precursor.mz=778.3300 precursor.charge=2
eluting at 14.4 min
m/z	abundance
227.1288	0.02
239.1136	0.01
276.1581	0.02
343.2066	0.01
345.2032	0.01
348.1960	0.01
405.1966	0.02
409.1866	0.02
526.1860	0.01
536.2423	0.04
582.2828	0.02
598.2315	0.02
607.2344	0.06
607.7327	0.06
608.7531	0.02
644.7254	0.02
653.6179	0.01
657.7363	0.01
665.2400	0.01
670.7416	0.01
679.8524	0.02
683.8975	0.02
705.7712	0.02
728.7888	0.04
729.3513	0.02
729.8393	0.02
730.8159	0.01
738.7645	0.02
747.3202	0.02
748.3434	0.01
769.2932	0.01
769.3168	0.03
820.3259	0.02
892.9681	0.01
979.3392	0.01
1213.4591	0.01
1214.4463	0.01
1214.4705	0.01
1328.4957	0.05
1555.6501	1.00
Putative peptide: VKDPHY(ph)AEMEEK
Est. probability: 99%
Next best: none
Mods: phosphorylation on Y6
Precursor error: +1.9 ppm
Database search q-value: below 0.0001
Protein match: Chromodomain-helicase-DNA-binding protein 3 (CHD3, Q12873)
Fragment assignments:
mz,ion
276.16,y2
405.20,y3
536.24,y4
598.23,y9-H2O²⁺
607.23,y9²⁺
607.73,y9²⁺+i
728.79,y11²⁺
729.35,precursor-H3PO4²⁺
769.32,precursor-H2O²⁺
820.33,b6
979.34,y7
1213.46,y9
1214.47,y9+i
1328.50,y10
1555.65,precursor

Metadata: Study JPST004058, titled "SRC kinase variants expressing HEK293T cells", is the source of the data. The sample comes from Homo sapiens. Sample conditions: strain: HEK293T; material: cell lysate; extract: TiO2 phosphopeptide enrichment. Digestion: trypsin.